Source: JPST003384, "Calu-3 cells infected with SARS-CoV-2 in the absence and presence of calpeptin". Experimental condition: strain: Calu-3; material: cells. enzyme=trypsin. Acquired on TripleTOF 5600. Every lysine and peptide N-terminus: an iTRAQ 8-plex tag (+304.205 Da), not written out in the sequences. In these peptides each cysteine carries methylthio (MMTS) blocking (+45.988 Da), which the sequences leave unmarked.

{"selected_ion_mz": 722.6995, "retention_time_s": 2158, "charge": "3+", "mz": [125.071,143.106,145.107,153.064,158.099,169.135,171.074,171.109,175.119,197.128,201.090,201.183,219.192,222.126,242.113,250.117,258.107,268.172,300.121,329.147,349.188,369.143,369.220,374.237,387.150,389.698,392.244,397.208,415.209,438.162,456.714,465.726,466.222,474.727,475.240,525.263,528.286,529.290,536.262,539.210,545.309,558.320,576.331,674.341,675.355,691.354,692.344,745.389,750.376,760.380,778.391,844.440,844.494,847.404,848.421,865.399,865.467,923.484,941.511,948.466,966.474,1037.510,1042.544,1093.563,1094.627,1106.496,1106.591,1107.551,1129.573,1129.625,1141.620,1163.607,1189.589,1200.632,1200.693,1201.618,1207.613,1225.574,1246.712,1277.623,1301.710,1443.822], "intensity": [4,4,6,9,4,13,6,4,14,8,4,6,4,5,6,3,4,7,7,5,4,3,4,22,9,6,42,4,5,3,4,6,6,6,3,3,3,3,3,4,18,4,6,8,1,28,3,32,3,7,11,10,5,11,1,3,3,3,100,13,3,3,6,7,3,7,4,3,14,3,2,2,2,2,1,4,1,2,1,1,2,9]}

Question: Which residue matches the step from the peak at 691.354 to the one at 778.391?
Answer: Delta = 87.037; match: serine (S) (residue mass 87.032).

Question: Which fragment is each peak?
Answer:
y1 +R 175.12
y4 +QIE 545.31
y5 +E 674.34
y6 +A 745.39
y7 +V 844.44
y8 +P 941.51
y9 +T 1042.54
y10 +S 1129.57
y11 +A 1200.63
b1 +S 392.24
b3 +PS 576.33
b4 +D 691.35
b5 +S 778.39
b7 +ST 966.47
b8 +A 1037.51
b10 +ST 1225.57
y4-NH3 528.29
y8-H2O 923.48
b3-H2O 558.32
b5-H2O 760.38
b6-H2O 847.40
b7-H2O 948.47
int PV-CO 169.14
int PV 197.13
int EQ 258.11
int PSD 300.12
int AEQ 329.15
int PSDS 387.15
int PVAE 397.21

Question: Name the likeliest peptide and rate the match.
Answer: SPSDSSTASTPVAEQIER
Match probability: 99%

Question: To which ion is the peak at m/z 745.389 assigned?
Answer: m/z 745.389: y6, the last 6 residues (AEQIER), charge 1+.

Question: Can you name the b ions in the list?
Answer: b1, b3, b4, b5, b7, b8 and b10.

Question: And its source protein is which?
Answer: Drebrin (DBN1, Q16643), residues 337 to 354.